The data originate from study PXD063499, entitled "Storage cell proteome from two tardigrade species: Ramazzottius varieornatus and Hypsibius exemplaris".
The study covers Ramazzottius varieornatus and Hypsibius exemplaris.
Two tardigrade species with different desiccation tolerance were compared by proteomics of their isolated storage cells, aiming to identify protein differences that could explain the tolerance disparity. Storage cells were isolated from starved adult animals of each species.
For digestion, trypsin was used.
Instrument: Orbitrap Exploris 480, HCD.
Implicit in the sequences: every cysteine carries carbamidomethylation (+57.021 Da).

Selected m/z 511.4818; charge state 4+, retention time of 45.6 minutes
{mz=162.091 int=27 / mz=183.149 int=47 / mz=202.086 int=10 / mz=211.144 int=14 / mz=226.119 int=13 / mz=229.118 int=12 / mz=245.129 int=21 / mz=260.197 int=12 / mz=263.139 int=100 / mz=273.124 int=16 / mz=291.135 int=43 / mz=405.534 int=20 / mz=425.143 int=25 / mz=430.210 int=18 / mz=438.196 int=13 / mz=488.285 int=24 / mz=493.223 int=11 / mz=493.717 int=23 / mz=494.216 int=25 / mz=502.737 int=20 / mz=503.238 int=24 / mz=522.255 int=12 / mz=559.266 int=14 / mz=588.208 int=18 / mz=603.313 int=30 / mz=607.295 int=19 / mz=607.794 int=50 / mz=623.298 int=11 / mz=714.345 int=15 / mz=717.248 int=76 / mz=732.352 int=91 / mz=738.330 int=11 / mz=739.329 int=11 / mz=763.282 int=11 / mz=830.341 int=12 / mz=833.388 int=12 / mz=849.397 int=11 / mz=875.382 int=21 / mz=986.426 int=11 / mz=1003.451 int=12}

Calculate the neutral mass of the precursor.
Neutral mass = 4 × (m/z − 1.00728) = 2041.898 Da.

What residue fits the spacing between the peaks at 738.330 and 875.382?
Spacing 137.052 -> histidine (H), residue mass 137.059.

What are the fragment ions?
y(5) 522.255, y(6) +T 623.298, y(7) +D 738.330, y(8) +H 875.382, y(8)++ 438.196, y(9) +Q 1003.451, y(11)++ +PI 607.295, b(4) 425.143, b(5) +Y 588.208, b(6) +E 717.248, b(7) +I 830.341, y(9)-NH3 986.426, y(9)-H2O++ 493.223, y(9)-NH3++ 493.717, y(9)-NH3++ 13C 494.216

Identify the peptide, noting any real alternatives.
1. DGDHYEIPIQHDTSSSNK (99%)

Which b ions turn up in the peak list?
b4, b5, b6 and b7.